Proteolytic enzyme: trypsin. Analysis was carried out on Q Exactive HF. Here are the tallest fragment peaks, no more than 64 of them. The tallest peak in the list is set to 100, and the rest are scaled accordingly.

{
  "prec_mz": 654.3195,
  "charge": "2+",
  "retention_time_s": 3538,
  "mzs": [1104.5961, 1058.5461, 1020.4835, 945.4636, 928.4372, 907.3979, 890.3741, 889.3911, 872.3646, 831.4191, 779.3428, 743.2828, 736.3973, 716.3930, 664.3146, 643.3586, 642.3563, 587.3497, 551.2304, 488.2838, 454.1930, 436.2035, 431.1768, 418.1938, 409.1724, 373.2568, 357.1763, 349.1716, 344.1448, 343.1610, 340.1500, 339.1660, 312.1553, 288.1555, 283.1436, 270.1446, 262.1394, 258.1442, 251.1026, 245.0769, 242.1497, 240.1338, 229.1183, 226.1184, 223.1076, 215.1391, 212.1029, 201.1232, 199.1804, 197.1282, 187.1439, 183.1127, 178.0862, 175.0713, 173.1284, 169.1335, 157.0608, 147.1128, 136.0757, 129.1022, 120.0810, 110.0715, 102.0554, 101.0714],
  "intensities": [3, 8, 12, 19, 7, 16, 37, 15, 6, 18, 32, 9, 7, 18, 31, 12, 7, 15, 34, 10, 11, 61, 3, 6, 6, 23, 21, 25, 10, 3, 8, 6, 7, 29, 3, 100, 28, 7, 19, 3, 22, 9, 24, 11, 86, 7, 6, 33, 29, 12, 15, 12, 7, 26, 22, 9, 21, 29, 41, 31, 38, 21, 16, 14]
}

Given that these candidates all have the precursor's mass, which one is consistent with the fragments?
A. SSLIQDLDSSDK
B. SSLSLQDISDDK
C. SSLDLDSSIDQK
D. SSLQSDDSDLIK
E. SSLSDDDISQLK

Pick A, SSLIQDLDSSDK. The number of matched b and y ions is 11 for A, 5 for B, 4 for C, 4 for D and 4 for E.

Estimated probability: 99%
Peak identities:
m/z 101.07: Imm-Q
m/z 129.10: y1-H2O
m/z 147.11: y1
m/z 157.06: b2-H2O
m/z 173.13: int(SL-CO)
m/z 175.07: b2
m/z 183.11: int(SL-H2O)
m/z 201.12: int(SL)
m/z 229.12: int(DL)
m/z 242.15: int(IQ)
m/z 262.14: y2
m/z 270.14: b3-H2O
m/z 288.16: b3
m/z 344.14: int(DLD)
m/z 349.17: y3
m/z 357.18: int(IQD)
m/z 418.19: y4-H2O
m/z 431.18: int(DLDS)
m/z 436.20: y4
m/z 551.23: y5
m/z 664.31: y6
m/z 779.34: y7
m/z 889.39: y8-H2O
m/z 890.37: y8-NH3
m/z 907.40: y8
m/z 1020.48: y9